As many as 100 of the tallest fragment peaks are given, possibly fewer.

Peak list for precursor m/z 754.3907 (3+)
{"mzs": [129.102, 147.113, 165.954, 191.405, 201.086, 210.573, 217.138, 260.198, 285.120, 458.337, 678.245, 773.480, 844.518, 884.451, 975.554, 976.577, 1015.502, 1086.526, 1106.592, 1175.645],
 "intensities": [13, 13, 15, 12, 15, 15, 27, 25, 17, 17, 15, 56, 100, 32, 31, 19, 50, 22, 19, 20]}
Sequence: MIGPKLDEMAAEMADSIVVLK
Reliability: 90%
Modifications: none | Theoretical neutral mass: 2260.1517 Da | Cleavages seen: 9 of 20 | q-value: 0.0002 | Measured neutral mass: 2260.150 Da | Stretches of unproven order: M1-E8, A11-E12, D15-I17
Interpreted peaks: y1-H2O+ = 129.102, y1+ = 147.113, int(AE) = 201.086, a2+ = 217.138, y2+ = 260.198, y4+ = 458.337, y7+ = 773.480, y8+ = 844.518, b8+ = 884.451, y9+ = 975.554, b9+ = 1015.502, b10+ = 1086.526, y11+ = 1175.645

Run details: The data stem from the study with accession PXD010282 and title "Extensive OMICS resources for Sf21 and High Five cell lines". Organisms in this study: Spodoptera frugiperda and Trichoplusia ni. Recorded for this sample: strain: High Five; material: cells; extract: tryptic peptides, high pH reversed-phase prefractionated; method: MaxQuant Andromeda peak list, HCD FTMS. The peptides result from digestion with trypsin. Note that fragments of known charge are reported as if singly charged.